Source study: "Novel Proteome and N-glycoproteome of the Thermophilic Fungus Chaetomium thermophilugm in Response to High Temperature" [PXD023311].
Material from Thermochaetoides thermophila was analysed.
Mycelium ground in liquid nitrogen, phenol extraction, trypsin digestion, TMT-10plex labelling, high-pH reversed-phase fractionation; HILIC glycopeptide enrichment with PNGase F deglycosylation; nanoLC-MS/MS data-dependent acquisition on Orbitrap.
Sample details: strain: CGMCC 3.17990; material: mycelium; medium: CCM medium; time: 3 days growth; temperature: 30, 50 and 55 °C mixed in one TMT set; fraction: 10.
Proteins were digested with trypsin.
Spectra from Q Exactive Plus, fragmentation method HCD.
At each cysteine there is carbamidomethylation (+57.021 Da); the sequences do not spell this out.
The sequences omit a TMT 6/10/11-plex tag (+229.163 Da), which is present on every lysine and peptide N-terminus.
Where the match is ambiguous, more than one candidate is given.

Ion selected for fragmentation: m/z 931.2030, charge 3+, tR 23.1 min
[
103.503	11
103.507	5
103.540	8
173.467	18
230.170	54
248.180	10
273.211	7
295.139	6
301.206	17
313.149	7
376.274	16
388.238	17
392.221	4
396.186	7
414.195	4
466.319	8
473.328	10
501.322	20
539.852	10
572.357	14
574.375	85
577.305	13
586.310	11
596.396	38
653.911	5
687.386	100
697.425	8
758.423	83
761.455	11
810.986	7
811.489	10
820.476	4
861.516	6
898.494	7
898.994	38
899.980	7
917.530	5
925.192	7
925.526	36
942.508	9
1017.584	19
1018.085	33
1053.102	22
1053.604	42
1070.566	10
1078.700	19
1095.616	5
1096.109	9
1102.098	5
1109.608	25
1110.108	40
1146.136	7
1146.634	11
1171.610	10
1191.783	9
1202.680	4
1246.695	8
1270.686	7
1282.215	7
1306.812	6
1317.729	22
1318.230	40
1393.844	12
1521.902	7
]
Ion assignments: 376.274 y1; 574.375 y3; 466.319 y4^2+; 1078.700 y5; 539.852 y5^2+; 1191.783 y6; 596.396 y6^2+; 1306.812 y7; 653.911 y7^2+; 1393.844 y8; 697.425 y8^2+; 1521.902 y9; 761.455 y9^2+; 810.986 y10^2+; 861.516 y11^2+; 1017.584 y14^2+; 1053.102 y15^2+; 1146.136 y17^2+; 1202.680 y18^2+; 301.206 b1; 388.238 b2; 501.322 b3; 572.357 b4; 687.386 b5; 758.423 b6; 942.508 b8; 1070.566 b9; 1171.610 b10; 1270.686 b11; 1109.608 b17^2+; 1102.098 y16-NH3^2+; 273.211 a1; 473.328 a3; 925.192 p-H2O^3+; 295.139 PSQ-H2O internal; 313.149 PSQ internal; 414.195 PSQT internal; 230.170 whole tag; 811.489 y10^2+ 13C; 1018.085 y14^2+ 13C; 1053.604 y15^2+ 13C; 1110.108 b17^2+ 13C; 1146.634 y17^2+ 13C
First choice: ASIADAPSQTVQSDIFKPTK
Certainty: probable, 90%
Molecular formula: C116[13C]12H210N27[15N]3O38
Precursor error: +4.9 ppm
Protein: Isocitrate dehydrogenase [NAD] subunit 1, mitochondrial (CTHT_0055800, G0SC38)
Species: Chaetomium thermophilum
Peptide ends: one end was not made by the enzyme
Order taken from the database: P7-S8, P18-T19